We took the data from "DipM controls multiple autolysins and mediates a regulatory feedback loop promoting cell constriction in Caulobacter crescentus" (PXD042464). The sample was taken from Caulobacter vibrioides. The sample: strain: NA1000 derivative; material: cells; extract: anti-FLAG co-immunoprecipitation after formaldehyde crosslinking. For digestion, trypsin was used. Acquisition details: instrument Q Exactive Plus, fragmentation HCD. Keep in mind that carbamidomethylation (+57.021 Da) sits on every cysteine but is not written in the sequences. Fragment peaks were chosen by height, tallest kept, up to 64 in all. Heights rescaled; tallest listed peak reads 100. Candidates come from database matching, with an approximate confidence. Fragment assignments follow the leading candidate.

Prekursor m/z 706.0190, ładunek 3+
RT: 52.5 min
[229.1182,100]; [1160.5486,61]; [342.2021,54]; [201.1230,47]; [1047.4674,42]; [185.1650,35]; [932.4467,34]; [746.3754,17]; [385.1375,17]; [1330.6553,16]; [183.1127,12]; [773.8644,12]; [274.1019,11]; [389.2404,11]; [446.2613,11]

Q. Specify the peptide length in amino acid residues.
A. It contains 19 residues.

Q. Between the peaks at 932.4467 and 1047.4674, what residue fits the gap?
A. A gap of 115.0207 fits aspartate (D), residue mass 115.0269.

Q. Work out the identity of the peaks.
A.
389.24,y3 +LEK
446.26,y4 +G
746.38,y6 +HY
932.45,y8 +AD
1047.47,y9 +D
1160.55,y10 +L
1330.66,y12 +GI
773.86,y14++ +SE
229.12,b2 +ID
342.20,b3 +L
201.12,a2
274.10,int SEG

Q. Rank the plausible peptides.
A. IDLVESEGILDADHYGLEK
Probability: 99%

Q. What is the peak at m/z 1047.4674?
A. m/z 1047.4674: y9, the last 9 residues (DADHYGLEK), charge 1+.

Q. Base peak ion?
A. The peak at m/z 229.1182 is the ion b2, which here means the first 2 residues (ID), charge 1+.

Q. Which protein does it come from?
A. Lon protease (lon, B8GX12), residues 307 to 325.